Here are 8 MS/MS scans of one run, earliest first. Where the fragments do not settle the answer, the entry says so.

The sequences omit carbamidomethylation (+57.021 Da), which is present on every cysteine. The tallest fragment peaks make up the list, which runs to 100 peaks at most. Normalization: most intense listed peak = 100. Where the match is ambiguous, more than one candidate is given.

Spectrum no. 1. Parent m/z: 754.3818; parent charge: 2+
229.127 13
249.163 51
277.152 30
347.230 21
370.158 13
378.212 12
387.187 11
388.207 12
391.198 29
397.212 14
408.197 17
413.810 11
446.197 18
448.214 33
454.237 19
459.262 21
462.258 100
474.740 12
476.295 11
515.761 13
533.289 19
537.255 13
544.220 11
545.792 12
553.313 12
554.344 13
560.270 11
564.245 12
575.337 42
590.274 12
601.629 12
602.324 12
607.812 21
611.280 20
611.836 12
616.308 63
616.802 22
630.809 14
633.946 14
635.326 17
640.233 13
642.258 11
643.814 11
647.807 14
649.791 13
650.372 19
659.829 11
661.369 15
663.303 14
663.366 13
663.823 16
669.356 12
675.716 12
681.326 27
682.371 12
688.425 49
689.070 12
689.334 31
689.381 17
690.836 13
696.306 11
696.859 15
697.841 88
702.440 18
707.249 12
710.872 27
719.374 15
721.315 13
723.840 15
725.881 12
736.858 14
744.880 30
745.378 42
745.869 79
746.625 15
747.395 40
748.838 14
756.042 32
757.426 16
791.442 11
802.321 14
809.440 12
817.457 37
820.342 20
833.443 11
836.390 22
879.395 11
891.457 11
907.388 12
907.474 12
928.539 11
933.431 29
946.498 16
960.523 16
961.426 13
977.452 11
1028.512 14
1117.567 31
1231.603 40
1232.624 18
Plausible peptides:
#1 LYNGDQELIDLSK 0.50
#2 LYNGDQELIDISK 0.50
Ions assigned (best match):
462.26 y4
697.84 y12++
745.87 precursor-NH3++
616.31 y11++
249.16 a2
688.43 y6
745.38 precursor-H2O++
575.34 y5
1231.60 y11
817.46 y7
448.21 b4
689.33 y12-NH3++
1117.57 y10
277.15 b2
933.43 b8
391.20 b3
347.23 y3
820.34 b7
1028.51 b9-H2O
802.32 b7-H2O

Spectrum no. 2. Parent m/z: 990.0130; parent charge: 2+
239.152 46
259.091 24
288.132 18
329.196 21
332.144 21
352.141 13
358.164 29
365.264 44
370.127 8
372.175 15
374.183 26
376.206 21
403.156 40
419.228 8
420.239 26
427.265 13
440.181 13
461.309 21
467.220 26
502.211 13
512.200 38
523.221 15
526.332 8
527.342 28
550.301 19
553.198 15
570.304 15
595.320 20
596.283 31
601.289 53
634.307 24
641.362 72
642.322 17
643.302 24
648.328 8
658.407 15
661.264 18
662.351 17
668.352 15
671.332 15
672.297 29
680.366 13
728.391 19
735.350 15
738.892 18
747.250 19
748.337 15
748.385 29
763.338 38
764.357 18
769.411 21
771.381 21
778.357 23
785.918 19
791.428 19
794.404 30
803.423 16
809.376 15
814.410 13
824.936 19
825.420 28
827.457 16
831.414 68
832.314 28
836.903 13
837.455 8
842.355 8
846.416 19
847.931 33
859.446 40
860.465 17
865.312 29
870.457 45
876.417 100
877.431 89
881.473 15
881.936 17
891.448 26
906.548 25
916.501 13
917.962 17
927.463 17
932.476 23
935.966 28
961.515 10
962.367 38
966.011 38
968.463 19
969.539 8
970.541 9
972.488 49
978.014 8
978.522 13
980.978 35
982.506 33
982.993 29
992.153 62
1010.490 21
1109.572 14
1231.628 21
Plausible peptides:
#1 KQAVVDQTVGGINYLMDK 0.90
Modifications: none
Chemical formula: C86H143N23O28S
Mass error: -4.0 ppm
Bonds covered: 7 of 17
Ions assigned:
641.36 b6
239.15 b2-H2O
870.46 b8
859.45 b16++
1010.49 y9
769.41 b7
728.39 b14-H2O++
1109.57 y10
427.27 b4
970.54 b9 iso1
969.54 b9
526.33 b5

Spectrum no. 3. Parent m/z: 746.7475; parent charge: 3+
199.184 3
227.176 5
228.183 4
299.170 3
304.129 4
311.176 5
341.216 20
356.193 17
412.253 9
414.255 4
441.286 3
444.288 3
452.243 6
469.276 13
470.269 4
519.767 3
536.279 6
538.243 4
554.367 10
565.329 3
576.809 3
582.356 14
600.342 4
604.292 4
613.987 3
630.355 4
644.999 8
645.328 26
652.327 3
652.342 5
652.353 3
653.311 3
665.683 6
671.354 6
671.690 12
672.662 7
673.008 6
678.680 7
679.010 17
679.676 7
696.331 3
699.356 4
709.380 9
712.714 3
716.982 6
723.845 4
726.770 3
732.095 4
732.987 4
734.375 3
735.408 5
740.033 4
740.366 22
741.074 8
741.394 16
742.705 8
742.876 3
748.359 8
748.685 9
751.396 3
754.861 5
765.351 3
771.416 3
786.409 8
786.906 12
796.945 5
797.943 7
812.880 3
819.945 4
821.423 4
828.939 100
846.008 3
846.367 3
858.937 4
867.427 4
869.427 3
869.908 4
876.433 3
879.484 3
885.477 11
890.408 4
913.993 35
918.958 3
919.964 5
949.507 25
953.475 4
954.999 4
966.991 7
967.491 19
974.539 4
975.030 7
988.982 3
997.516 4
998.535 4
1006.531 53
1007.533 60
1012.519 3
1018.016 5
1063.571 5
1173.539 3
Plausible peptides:
#1 ILNAGIPVM[Oxidation]GHLGLTPQSIYK 0.90
Modifications: oxidation on M9
Chemical formula: C102H168N26O28S
Mass error: -1.6 ppm
Bonds covered: 6 of 20
Ions assigned:
828.94 y15++
1006.53 y19++
913.99 y17++
949.51 y18++
341.22 b3
356.19 int. LNAG
582.36 b6
469.28 b5
671.69 y19+++ iso1
885.48 y16++
554.37 a6
412.25 b4
741.07 precursor-NH3+++
452.24 b5-NH3
671.35 y19+++
796.95 y15-CH4SO++
227.18 b2
735.41 y6
819.95 y15-H2O++
997.52 y19-H2O++
974.54 y19-CH4SO++
304.13 int. VM[Oxidation]G
538.24 int. PVM[Oxidation]GH
299.17 int. LNA
771.42 y14-H2O++
565.33 b6-NH3

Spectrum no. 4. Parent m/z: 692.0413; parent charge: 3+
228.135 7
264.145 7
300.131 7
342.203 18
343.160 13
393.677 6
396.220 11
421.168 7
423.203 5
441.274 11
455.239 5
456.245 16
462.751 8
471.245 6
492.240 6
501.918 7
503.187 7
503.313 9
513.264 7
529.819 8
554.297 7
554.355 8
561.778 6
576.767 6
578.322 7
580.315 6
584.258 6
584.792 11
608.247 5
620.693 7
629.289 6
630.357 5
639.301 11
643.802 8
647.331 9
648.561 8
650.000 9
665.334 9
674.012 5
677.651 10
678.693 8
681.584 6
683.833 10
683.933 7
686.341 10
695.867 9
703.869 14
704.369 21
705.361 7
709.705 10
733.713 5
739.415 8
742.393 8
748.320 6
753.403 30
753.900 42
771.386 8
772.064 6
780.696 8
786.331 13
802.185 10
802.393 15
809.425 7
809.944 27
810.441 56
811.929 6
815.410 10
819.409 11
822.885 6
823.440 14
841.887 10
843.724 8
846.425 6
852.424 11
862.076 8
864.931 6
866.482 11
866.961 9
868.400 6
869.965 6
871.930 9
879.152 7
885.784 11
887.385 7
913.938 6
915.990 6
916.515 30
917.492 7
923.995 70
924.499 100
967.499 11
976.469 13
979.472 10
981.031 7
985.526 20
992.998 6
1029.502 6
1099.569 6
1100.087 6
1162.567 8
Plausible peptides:
#1 NLDLIVLNSLQDEGAGFKK 0.90
Modifications: none
Chemical formula: C92H152N24O30
Mass error: -4.1 ppm
Bonds covered: 7 of 18
Ions assigned:
924.50 y17++ iso1
924.00 y17++
753.90 y14++ iso1
753.40 y14++
809.94 y15++
704.37 y13++ iso1
456.25 b4
703.87 y13++
343.16 b3
866.48 y16++
979.47 y9
647.33 y12++
1162.57 y11-NH3
228.14 b2

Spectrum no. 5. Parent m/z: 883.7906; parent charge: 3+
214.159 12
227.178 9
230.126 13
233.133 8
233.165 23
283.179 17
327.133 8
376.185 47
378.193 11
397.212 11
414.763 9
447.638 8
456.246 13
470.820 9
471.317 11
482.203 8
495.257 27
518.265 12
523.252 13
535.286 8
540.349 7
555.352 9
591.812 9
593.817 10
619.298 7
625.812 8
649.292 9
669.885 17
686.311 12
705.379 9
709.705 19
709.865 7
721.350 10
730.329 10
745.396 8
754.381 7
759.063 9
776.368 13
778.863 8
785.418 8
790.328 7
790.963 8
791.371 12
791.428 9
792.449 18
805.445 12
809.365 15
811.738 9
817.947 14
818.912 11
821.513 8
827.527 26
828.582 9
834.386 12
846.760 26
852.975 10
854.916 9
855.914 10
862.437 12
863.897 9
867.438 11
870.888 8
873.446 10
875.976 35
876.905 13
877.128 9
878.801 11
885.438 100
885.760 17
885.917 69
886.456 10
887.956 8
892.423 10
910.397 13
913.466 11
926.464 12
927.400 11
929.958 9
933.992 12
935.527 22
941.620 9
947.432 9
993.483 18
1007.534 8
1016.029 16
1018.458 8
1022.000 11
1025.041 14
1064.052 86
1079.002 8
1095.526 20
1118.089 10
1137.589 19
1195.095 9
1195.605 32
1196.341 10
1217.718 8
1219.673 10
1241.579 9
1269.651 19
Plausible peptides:
#1 LFDFPYYQQETYNLPVALATKK 0.90
Modifications: none
Chemical formula: C127H185N27O35
Mass error: -1.0 ppm
Bonds covered: 6 of 21
Ions assigned:
1064.05 y18++
376.19 b3
495.26 a4
827.53 y8
233.17 a2
1137.59 y19++
523.25 b4
933.99 y16++
1195.10 y20++
1217.72 y11

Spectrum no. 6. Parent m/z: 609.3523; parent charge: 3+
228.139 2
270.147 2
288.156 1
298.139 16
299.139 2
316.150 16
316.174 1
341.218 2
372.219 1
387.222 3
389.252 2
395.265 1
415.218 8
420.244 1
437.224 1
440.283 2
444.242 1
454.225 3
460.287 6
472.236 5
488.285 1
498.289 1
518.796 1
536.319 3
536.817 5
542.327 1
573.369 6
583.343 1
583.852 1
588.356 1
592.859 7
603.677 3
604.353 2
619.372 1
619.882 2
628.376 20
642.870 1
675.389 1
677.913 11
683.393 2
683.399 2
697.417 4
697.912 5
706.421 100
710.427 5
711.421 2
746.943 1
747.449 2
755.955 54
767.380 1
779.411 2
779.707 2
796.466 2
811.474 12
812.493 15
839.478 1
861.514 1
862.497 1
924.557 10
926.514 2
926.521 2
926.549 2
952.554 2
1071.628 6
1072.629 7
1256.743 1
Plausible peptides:
#1 DSLVGVALFLTHLANKK 0.99
Modifications: none
Chemical formula: C84H140N22O23
Mass error: -6.1 ppm
Bonds covered: 13 of 16
Ions assigned:
706.42 y13++
755.96 y14++
628.38 y11++
316.15 b3
298.14 b3-H2O
812.49 y15++
811.47 y7
677.91 y12++
924.56 y8
415.22 b4
592.86 y10++
1072.63 y9 iso1
1071.63 y9
460.29 y4
573.37 y5
697.91 y13-NH3++
710.43 y6
472.24 b5
697.42 y13-H2O++
536.32 y9++
603.68 precursor-NH3+++
387.22 a4
454.23 b5-H2O
747.45 y14-NH3++
341.22 int. GVAL
389.25 y3
372.22 y3-NH3
619.37 y11-H2O++
583.85 y10-H2O++
746.94 y14-H2O++
288.16 a3
444.24 a5

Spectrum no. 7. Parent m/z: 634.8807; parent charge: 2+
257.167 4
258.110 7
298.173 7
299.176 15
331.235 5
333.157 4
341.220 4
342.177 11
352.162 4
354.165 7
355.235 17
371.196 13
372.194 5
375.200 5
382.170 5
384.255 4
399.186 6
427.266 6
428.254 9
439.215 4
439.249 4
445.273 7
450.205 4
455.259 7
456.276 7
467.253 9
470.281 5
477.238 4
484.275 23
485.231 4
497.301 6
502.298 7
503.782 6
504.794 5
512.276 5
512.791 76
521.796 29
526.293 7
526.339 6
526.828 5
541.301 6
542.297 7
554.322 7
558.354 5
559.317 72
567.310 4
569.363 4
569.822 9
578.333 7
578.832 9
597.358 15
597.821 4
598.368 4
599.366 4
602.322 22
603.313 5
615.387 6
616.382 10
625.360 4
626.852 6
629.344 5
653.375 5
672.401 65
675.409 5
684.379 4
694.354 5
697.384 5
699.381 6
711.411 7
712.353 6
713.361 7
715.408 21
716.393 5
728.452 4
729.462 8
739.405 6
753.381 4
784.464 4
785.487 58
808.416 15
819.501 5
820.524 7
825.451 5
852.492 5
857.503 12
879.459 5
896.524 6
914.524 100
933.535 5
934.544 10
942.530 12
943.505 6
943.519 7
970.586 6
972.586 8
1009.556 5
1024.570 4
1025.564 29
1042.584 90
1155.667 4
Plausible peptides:
#1 IIQELLNNALK 0.99
Modifications: none
Chemical formula: C57H101N15O17
Mass error: -2.5 ppm
Bonds covered: 9 of 10
Ions assigned:
914.52 y8
1042.58 y9
512.79 y9-H2O++
559.32 y5
672.40 y6
785.49 y7
1025.56 y9-NH3
521.80 y9++
484.28 b4
355.24 b3
597.36 b5
342.18 int. LNN
578.83 y10++ iso1
428.25 y4-NH3
467.25 b4-NH3
569.82 y10-NH3++
578.33 y10++
542.30 y5-NH3
258.11 int. QE
455.26 int. LLNN
456.28 a4
445.27 y4
427.27 y4-H2O
896.52 y8-H2O
1009.56 b9
331.24 y3
1155.67 y10
1024.57 y9-H2O
569.36 a5

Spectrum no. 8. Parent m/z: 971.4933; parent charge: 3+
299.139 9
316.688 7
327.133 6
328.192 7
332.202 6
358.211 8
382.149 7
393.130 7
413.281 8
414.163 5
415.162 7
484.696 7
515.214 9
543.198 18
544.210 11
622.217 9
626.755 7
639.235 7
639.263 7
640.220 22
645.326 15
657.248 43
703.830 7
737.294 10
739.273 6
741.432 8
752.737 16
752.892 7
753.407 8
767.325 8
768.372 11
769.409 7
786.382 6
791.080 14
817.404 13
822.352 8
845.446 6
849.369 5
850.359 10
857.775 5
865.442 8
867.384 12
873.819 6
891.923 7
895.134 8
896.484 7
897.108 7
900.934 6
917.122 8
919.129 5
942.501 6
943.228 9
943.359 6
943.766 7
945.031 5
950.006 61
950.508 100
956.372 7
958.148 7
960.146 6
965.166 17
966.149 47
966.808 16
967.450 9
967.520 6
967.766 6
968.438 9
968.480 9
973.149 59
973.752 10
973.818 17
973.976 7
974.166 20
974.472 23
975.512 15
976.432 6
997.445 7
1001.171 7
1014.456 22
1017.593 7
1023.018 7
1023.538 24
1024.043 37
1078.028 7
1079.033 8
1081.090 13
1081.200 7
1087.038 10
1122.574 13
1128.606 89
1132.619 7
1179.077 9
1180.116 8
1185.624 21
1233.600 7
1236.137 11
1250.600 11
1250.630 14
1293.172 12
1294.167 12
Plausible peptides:
#1 YYSENPLFPIANTIADINIDM[Oxidation]IGRR 0.90
Modifications: oxidation on M21
Chemical formula: C130H202N34O40S
Mass error: +1.5 ppm
Bonds covered: 7 of 24
Ions assigned:
950.51 y17++ iso1
1128.61 y20++
950.01 y17++
657.25 b5
1024.04 y18++ iso1
1023.54 y18++
640.22 b5-NH3
1014.46 b8
1185.62 y21++
543.20 b4
645.33 y11++
867.38 b7
850.36 b7-NH3
515.21 a4
299.14 a2
358.21 int. PLF
639.24 b5-H2O
327.13 b2
849.37 b7-H2O
414.16 b3

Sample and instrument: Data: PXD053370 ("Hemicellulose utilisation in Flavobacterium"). The sample was obtained from Flavobacterium sp. F52. Experimental condition: material: whole cells; medium: minimal A medium with glucose. Peptides were produced with trypsin as the protease. The mass spectrometer was Orbitrap Fusion.